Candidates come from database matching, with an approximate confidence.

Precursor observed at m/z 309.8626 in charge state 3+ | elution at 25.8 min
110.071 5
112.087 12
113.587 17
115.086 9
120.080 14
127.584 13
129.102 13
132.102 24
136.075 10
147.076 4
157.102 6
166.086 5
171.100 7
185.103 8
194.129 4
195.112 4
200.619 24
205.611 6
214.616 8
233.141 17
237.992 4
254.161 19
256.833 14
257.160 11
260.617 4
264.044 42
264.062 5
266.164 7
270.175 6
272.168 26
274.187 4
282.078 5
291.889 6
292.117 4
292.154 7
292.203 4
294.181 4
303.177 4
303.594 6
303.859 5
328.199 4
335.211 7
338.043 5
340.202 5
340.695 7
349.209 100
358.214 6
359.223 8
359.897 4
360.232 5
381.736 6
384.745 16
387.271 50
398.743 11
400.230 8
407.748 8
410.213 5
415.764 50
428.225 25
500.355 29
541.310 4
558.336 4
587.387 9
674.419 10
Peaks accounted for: 349.209 b6^2; 415.764 y7^2; 387.271 y3; 500.355 y4; 428.225 b4; 132.102 y1; 254.161 b2; 127.584 b2^2; 112.087 immonium R-NH3; 398.743 b7^2; 674.419 y6; 587.387 y5; 214.616 b4^2; 400.230 a4; 171.100 b3^2; 340.695 b6-NH3^2; 205.611 b4-H2O^2; 340.202 b6-H2O^2; 303.859 parent-H2O^3; 410.213 b4-H2O; 541.310 b5
Top candidate: PRSSLRVL
Confidence in the match: confident
Could also be: none
Molecular formula: C40H74N14O11 | Mass error: -0.2 ppm | Matched intensity: 52% | Cleavages seen: 7 of 7 | Protein: Splicing factor 3B subunit 3 (SF3B3, Q15393) | Measured neutral mass: 926.566 Da | Order not fixed by the main ion series: none

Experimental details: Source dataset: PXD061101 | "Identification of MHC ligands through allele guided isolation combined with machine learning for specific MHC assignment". The sample comes from Homo sapiens. No protease step here; the peptides were measured undigested. How were the spectra acquired? On Q Exactive, using HCD.